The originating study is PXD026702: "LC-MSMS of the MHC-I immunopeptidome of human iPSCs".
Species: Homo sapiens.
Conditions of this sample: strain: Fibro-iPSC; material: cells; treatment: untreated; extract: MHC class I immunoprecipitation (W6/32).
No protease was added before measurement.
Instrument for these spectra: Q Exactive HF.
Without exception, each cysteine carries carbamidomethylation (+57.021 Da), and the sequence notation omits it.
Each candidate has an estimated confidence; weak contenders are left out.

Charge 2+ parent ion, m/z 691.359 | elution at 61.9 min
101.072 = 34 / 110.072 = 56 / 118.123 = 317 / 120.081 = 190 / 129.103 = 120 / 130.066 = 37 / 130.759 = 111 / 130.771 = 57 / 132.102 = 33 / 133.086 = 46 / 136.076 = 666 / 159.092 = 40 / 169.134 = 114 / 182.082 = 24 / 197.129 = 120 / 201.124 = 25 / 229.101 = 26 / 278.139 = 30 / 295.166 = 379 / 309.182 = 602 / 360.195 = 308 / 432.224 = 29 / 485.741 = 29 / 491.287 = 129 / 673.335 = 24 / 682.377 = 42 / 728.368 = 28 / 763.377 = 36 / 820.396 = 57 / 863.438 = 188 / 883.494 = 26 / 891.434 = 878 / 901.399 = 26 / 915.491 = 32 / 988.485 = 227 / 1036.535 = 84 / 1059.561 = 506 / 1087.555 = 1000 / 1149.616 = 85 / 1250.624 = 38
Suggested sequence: YSERVGAGAPVYL
How sure: 99%
PTMs: none
Theoretical neutral mass: 1380.7038 Da
Backbone bonds with an ion: 6 of 12
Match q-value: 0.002
Precursor neutral mass: 1380.703 Da
Ions assigned:
101.072 = 34 [none] / 110.072 = 56 [none] / 118.123 = 317 [none] / 120.081 = 190 [none] / 129.103 = 120 [none] / 130.066 = 37 [none] / 130.759 = 111 [none] / 130.771 = 57 [none] / 132.102 = 33 [y_1+] / 133.086 = 46 [none] / 136.076 = 666 [imm. Y] / 159.092 = 40 [none] / 169.134 = 114 [int(PV-CO)] / 182.082 = 24 [none] / 197.129 = 120 [int(PV)] / 201.124 = 25 [none] / 229.101 = 26 [none] / 278.139 = 30 [none] / 295.166 = 379 [y_2+] / 309.182 = 602 [none] / 360.195 = 308 [int(PVY)] / 432.224 = 29 [none] / 485.741 = 29 [b_10-H2O++] / 491.287 = 129 [y_4+] / 673.335 = 24 [none] / 682.377 = 42 [none] / 728.368 = 28 [none] / 763.377 = 36 [b_7+] / 820.396 = 57 [b_8+] / 863.438 = 188 [a_9+] / 883.494 = 26 [none] / 891.434 = 878 [b_9+] / 901.399 = 26 [none] / 915.491 = 32 [none] / 988.485 = 227 [b_10+] / 1036.535 = 84 [none] / 1059.561 = 506 [a_11+] / 1087.555 = 1000 [b_11+] / 1149.616 = 85 [none] / 1250.624 = 38 [b_12+]